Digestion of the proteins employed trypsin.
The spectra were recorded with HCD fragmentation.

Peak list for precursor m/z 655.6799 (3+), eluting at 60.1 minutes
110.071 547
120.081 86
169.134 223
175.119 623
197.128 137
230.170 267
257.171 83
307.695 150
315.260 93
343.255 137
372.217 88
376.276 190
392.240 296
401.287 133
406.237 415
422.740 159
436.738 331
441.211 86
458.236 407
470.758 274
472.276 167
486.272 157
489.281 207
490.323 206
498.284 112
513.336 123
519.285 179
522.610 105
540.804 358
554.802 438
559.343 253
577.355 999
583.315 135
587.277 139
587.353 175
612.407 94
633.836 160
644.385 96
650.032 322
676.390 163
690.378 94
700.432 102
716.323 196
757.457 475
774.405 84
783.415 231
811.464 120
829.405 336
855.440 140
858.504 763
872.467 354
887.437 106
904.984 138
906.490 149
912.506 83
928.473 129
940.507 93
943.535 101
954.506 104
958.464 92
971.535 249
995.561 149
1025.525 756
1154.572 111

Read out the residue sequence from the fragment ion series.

Precursor m/z 655.6799, charge 3+, neutral mass 1964.018 Da.

Beginning at water plus a proton (19.018), read the y ions from the C-terminus:
y1 175.119: +156.101 = R
y? 458.236: +283.117 = a gap that could be P + W
y? 587.277: +129.041 = E
y? 716.323: +129.046 = E
y? 829.405: +113.082 = L/I
y? 928.473: +99.068 = V
y? 1025.525: +97.052 = P
y? 1154.572: +129.047 = E
MH+ minus the last y ion: 810.45 = residues left unassigned

From a start of one proton (1.007), the b ions read from the N-terminal end:
b1 343.255: +342.248 = L/I with the terminal +229.16
b2 490.323: +147.068 = F
b3 577.355: +87.032 = S
b5 811.464: +234.109 = a gap that could be A + Y, or F + S, or H + P
b6 940.507: +129.043 = E

Sequence with mass gaps: (+229.16)-LFS[234.109]EPVLEE[283.117]R. Mass does not tell L from I, so L stands for either.

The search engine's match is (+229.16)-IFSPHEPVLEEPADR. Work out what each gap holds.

The gap of 234.109 is PH, calculated 234.112.
The gap of 283.117 is PAD, calculated 283.117.
Peptide mass: 1964.021 Da (calculated).

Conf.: 99%
Annotation: b3 (577.355) | y9 (1025.525) | y1 (175.119) | immonium H (110.071) | b5++ (406.237) | y4 (458.236) | y7 (829.405) | b6++ (470.758) | cleaved tag (230.170) | b3-H2O (559.343) | int(PV-CO) (169.134) | b2 (490.323) | y6 (716.323) | b7++ (519.285) | y5 (587.277) | b1 (343.255) | int(PV) (197.128) | y8 (928.473) | b5 (811.464) | y10 (1154.572) | a1 (315.260) | b6 (940.507) | immonium F (120.081) | y4-NH3 (441.211)